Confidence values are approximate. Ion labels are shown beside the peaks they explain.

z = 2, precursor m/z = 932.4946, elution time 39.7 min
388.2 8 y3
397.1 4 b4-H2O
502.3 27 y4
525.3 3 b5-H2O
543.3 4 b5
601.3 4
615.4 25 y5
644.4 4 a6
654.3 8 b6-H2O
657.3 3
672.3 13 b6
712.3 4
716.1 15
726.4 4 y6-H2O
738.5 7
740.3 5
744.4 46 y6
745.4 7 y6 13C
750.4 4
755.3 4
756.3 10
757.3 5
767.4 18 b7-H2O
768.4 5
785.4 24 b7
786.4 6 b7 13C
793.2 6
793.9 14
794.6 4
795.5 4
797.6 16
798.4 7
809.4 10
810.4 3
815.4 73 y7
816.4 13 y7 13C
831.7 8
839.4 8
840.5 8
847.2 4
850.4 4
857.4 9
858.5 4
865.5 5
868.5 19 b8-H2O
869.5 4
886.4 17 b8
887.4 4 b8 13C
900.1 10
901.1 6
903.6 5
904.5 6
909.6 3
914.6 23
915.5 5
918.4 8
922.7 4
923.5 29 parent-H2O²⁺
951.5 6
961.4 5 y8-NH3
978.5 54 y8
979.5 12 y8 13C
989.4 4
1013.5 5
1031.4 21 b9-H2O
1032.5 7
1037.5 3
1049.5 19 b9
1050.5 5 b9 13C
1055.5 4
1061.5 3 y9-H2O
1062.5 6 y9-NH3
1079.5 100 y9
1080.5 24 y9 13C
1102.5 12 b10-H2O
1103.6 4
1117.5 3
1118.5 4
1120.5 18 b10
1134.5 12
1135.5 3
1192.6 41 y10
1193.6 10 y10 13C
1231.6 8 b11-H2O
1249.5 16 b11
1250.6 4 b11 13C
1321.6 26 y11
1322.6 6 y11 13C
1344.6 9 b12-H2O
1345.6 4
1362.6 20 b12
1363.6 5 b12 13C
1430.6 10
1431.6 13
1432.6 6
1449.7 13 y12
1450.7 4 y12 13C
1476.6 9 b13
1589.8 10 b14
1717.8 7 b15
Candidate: LATEQEITYAELNLQK
Est. probability: 90%
Could also be: none found
Modified residues: none; Chemical formula: C82H134N20O29; Theoretical neutral mass: 1862.9626 Da; Precursor mass error: +6.5 ppm; Share of listed intensity explained: 71%; Backbone bonds with an ion: 12 of 15; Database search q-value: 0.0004; Measured neutral mass: 1862.975 Da; Residues whose order the peaks leave open: L1-E4

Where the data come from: Conditions of this sample: run type: standard; material: synthetic tryptic peptide pool. The measurements used Orbitrap Fusion ETD as the mass spectrometer and CID for fragmentation. Fragment tolerance: 0.5 m/z. Origin: chemical peptide synthesis.